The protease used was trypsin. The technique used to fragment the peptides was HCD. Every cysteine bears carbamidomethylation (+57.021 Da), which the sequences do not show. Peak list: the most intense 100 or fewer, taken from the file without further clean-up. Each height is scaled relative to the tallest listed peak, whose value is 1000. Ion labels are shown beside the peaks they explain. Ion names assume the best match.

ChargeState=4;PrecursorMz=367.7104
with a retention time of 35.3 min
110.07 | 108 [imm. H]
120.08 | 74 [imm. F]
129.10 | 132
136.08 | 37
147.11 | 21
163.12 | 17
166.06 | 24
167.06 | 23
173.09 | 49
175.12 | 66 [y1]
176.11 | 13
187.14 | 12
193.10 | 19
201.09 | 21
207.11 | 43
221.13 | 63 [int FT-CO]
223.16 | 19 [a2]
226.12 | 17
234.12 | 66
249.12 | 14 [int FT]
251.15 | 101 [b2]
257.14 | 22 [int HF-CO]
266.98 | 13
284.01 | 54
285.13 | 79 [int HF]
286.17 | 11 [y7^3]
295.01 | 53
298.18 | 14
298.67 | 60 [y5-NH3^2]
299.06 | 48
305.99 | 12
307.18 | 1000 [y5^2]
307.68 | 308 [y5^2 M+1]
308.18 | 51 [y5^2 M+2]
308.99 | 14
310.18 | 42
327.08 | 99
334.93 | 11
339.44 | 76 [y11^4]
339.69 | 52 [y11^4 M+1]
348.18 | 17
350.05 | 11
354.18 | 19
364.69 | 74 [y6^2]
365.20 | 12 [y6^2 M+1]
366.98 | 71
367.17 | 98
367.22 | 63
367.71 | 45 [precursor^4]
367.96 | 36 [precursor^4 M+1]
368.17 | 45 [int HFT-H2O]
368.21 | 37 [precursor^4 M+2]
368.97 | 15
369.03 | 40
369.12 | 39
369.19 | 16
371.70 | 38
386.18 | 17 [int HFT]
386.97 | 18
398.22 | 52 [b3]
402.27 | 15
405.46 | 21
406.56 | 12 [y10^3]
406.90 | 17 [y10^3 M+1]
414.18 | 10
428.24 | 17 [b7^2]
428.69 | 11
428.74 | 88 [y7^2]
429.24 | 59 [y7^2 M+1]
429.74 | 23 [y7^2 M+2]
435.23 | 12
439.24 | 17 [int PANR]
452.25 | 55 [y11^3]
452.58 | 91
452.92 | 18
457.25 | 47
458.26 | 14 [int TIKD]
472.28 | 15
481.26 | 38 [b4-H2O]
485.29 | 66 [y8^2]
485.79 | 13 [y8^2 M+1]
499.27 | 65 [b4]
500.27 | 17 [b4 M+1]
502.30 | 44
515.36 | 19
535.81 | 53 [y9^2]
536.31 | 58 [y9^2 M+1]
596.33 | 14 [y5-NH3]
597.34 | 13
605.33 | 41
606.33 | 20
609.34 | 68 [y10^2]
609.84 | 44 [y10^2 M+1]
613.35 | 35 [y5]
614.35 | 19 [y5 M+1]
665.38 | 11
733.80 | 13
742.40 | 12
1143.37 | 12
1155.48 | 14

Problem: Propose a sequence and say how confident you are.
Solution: LHFTIKDPANRR [very strong, 99%]